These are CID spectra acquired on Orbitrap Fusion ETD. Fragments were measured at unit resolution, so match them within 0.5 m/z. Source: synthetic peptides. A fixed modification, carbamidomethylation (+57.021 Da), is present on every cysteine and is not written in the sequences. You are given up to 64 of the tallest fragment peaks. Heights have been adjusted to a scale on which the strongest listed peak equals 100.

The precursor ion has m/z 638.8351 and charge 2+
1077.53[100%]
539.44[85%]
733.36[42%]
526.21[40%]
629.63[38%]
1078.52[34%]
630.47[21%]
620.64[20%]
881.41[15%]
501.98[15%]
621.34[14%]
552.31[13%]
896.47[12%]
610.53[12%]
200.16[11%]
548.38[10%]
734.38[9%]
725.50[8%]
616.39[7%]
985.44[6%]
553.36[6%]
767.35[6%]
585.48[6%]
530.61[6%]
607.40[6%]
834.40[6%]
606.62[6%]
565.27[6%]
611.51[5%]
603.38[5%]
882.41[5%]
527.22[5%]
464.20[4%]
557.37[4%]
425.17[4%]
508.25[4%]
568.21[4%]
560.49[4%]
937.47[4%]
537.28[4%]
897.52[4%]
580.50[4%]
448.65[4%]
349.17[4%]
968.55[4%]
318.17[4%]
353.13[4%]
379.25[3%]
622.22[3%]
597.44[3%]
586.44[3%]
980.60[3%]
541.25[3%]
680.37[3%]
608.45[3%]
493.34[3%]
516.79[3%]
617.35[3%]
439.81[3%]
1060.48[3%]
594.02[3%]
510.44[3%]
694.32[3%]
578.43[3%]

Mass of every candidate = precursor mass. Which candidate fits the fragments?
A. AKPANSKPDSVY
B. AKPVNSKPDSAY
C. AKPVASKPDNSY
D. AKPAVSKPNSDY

Candidate B, AKPVNSKPDSAY. Number of matched b and y ions: 8 for A, 14 for B, 7 for C and 6 for D.

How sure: 99%
Peak labels:
552.31,y5
680.37,y6
767.35,y7
881.41,y8
980.60,y9
1077.53,y10
539.44,y10 2+
603.38,y11 2+
200.16,b2
510.44,b5
597.44,b6
725.50,b7
937.47,b9
548.38,b11 2+
1060.48,y10-NH3
379.25,b4-NH3
493.34,b5-NH3
629.63,parent-H2O 2+
553.36,y5 M+1
882.41,y8 M+1
1078.52,y10 M+1